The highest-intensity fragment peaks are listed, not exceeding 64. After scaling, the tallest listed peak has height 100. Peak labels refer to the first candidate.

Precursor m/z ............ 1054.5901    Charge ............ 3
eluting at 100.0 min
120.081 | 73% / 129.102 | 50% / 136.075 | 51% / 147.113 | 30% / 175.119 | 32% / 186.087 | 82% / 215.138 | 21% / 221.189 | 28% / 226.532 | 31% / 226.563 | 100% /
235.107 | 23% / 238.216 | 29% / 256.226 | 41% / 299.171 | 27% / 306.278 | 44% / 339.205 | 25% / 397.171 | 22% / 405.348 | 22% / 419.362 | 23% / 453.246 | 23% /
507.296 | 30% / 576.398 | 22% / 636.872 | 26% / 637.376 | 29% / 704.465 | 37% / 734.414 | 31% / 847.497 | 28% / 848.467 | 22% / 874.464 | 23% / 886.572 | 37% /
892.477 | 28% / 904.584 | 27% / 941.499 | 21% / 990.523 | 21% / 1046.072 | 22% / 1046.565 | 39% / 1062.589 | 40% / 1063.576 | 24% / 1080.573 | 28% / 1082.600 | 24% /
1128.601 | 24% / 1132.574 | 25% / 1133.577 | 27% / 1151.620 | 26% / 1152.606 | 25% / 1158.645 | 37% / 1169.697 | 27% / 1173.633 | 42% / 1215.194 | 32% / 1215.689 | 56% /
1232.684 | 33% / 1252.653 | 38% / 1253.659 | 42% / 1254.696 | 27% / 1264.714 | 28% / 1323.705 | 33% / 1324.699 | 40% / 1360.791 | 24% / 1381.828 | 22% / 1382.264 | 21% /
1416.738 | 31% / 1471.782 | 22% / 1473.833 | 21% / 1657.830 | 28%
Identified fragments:
* 147.113 = y1
* 507.296 = y4
* 339.205 = y6²⁺
* 734.414 = y7
* 847.497 = y8
* 1062.589 = y10
* 1232.684 = y12
* 1360.791 = y13
* 1158.645 = y22²⁺
* 1215.194 = y23²⁺
* 1264.714 = y24²⁺
* 186.087 = b2
* 299.171 = b3
* 129.102 = y1-H2O
* 1215.689 = y12-NH3
* 453.246 = b5-H2O
* 120.081 = Imm-F
* 136.075 = Imm-Y
Candidates, best first:
1. ANLTAYVLNANTLTDIIKAVSQLGAVFNVK, 90%
Elemental formula: C143H237N37O43
Calculated monoisotopic mass: 3160.7496 Da
Cleavages seen: 13 of 29
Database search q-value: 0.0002
Species: Fervidobacterium pennivorans
Precursor neutral mass: 3160.748 Da

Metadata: Taxonomy: Fervidobacterium pennivorans DSM 9078. Sample details: strain: DSM 9078; genome: CP003260. Enzymatic digestion was performed using trypsin. Instrument used: Orbitrap Exploris 480.